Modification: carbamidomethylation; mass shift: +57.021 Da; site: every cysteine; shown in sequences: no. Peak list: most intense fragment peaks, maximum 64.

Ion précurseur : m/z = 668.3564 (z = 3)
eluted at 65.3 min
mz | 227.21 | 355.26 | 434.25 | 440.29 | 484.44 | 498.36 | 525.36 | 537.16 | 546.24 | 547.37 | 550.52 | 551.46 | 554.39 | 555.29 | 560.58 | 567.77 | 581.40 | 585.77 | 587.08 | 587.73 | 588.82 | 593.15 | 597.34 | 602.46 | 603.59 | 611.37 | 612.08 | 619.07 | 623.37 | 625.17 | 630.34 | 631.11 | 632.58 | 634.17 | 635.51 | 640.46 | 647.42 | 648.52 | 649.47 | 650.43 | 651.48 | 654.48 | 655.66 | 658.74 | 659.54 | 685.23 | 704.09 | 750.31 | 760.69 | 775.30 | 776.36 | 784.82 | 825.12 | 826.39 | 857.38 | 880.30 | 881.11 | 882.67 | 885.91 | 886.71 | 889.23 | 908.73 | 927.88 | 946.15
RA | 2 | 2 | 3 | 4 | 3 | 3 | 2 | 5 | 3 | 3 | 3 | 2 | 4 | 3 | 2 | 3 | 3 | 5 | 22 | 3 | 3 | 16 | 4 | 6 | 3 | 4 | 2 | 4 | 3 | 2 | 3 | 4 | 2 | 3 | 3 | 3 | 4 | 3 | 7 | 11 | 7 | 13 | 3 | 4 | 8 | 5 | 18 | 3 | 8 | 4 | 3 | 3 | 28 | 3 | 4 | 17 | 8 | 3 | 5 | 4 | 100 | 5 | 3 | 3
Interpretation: LIQEIVAEIDTSLHM(ox)FK - 0.98
Monoisotopic mass: 2002.0445 Da
Intensity explained: 52%
Taxon: Bacillus subtilis
Order not shown by the fragments: E4-I5, A7-K17
Marked peaks: 227.21 = b2; 355.26 = b3; 587.08 = y15-H2O^3+; 593.15 = y15^3+; 597.34 = b5; 654.48 = y11^2+; 704.09 = y12^2+; 825.12 = y14^2+; 880.30 = y15-H2O^2+ or y15-NH3^2+; 889.23 = y15^2+

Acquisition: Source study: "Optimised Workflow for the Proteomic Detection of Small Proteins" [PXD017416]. The sample comes from Bacillus subtilis subsp. subtilis str. 168. Sample conditions: strain: 168 trp+; material: cells (intracellular proteins); extract: Lys-C digest; method: LTQ Orbitrap Elite, CID. Fragmented using CID. Fragment m/z values are accurate only to about 0.5.